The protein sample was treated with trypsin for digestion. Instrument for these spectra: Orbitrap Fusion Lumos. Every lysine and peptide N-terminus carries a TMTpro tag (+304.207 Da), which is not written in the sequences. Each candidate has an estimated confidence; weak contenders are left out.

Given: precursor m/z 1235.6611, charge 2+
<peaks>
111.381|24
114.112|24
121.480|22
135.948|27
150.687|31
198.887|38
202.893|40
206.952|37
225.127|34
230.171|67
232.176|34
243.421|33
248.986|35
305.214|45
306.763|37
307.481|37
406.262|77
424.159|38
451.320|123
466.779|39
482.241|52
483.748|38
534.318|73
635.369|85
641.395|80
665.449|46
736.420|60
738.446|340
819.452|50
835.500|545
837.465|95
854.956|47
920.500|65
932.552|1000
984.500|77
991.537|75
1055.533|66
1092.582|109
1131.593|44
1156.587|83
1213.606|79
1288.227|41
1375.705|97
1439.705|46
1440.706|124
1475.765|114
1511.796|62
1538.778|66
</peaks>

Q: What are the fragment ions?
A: [(451.320, "y1"), (641.395, "y2"), (738.446, "y3"), (835.500, "y4"), (932.552, "y5"), (406.262, "b1"), (534.318, "b2"), (635.369, "b3"), (736.420, "b4"), (837.465, "b5"), (984.500, "b6"), (1055.533, "b7"), (1156.587, "b8"), (1213.606, "b9"), (1439.705, "b11"), (1538.778, "b12"), (819.452, "b5-H2O"), (920.500, "b6-CH4SO"), (991.537, "b7-CH4SO"), (1092.582, "b8-CH4SO"), (1375.705, "b11-CH4SO"), (482.241, "int(PPPW[Trp->Kynurenin])"), (305.214, "tag ion")]

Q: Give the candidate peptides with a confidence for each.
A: TQTTTM[Oxidation]ATGPEVPPPW[Trp->Kynurenin]K [0.90]